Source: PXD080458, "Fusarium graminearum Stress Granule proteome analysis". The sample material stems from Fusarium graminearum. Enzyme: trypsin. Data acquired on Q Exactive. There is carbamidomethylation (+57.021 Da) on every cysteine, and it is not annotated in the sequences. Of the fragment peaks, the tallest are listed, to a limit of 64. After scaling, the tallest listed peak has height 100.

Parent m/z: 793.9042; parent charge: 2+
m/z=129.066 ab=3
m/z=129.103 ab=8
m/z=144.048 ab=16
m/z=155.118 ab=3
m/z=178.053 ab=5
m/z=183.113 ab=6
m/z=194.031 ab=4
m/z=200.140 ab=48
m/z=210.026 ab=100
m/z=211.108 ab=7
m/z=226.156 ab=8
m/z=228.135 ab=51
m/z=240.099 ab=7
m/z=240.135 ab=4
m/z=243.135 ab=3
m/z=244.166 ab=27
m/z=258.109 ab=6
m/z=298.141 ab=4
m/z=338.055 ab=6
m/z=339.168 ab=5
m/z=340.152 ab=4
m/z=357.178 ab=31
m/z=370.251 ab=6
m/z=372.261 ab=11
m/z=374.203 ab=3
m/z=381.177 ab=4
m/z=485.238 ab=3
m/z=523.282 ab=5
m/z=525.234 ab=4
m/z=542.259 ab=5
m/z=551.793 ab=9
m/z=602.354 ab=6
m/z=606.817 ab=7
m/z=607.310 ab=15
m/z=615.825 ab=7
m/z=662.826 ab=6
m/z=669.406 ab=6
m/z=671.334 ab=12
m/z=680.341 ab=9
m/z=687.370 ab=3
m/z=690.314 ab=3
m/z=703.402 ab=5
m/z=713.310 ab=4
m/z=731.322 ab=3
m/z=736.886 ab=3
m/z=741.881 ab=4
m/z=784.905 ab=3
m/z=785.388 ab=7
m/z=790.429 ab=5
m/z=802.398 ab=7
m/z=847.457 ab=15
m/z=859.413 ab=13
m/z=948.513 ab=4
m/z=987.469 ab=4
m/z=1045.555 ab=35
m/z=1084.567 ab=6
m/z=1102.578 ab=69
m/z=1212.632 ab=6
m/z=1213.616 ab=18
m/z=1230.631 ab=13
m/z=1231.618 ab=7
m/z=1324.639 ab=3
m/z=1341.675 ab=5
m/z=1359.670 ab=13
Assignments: 244.17 (y2 +PK) | 372.26 (y3 +K) | 602.35 (y5 +TE) | 703.40 (y6 +T) | 790.43 (y7 +S) | 847.46 (y8 +G) | 948.51 (y9 +T) | 1045.56 (y10 +P) | 523.28 (y10²⁺) | 1102.58 (y11 +G) | 551.79 (y11²⁺) | 1230.63 (y12 +Q) | 615.83 (y12²⁺) | 1359.67 (y13 +E) | 680.34 (y13²⁺) | 736.89 (y14²⁺ +L) | 228.14 (b2 +NL) | 357.18 (b3 +E) | 485.24 (b4 +Q) | 542.26 (b5 +G) | 129.10 (y1-H2O) | 226.16 (y2-H2O) | 1084.57 (y11-H2O) | 1212.63 (y12-H2O) | 1213.62 (y12-NH3) | 606.82 (y12-H2O²⁺) | 607.31 (y12-NH3²⁺) | 1341.68 (y13-H2O) | 671.33 (y13-H2O²⁺) | 211.11 (b2-NH3) | 339.17 (b3-H2O) | 340.15 (b3-NH3) | 525.23 (b5-NH3) | 200.14 (a2) | 784.91 (precursor-H2O²⁺) | 785.39 (precursor-NH3²⁺) | 240.10 (EQ-H2O internal) | 243.14 (LE internal) | 258.11 (EQ internal)
Putative IDs:
  NLEQGPTGSTTEKPK, 99%
Calculated monoisotopic mass: 1585.7948 Da | Precursor error: -0.6 ppm | Matched intensity: 69% | Protein match: FK506-binding protein 4 (FPR4, Q4INZ9) | Location: 362-376 | Taxon: Gibberella zeae | Order taken from the database: T11-E12, P14-K15